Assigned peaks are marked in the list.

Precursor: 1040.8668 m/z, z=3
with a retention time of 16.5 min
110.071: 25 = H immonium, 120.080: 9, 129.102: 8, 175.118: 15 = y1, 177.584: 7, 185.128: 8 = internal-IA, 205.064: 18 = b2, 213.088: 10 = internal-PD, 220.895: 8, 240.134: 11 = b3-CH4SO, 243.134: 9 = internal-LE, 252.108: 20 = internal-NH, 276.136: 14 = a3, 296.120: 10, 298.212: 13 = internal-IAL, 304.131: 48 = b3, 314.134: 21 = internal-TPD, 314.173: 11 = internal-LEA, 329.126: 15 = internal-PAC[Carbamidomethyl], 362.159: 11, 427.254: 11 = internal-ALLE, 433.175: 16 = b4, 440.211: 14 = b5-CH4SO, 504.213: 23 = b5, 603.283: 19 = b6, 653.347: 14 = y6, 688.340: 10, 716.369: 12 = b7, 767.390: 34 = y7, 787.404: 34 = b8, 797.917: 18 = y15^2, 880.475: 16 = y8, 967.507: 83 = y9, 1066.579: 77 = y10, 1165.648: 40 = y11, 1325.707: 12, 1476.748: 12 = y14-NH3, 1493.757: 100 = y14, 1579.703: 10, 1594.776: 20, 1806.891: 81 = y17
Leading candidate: M[Oxidation]GVEAVIALLEATPDTPAC[Carbamidomethyl]VVSLNGNHAVR, probability 99%
Chemical formula: C133H222N38O44S2; Calculated monoisotopic mass: 3119.5744 Da; Share of listed intensity explained: 89%; Backbone bonds with an ion: 17 of 29; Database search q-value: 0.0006; Order not shown by the fragments: M1-G2, L9-T13, P14-D15, P17-C19, G25-V29

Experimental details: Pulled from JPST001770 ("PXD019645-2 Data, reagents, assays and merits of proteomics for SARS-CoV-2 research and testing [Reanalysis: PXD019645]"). The study provides deep-scale proteomes of cell lines used in SARS-CoV-2 research (Calu-3, Caco-2, ACE2-transfected A549 and Vero E6) and follows proteome changes in Vero E6 cells on viral infection. It also builds spectral libraries for DIA and PRM assays of SARS-CoV-2 proteins. Proteins were proteolysed with trypsin. Data acquired on Orbitrap Fusion Lumos.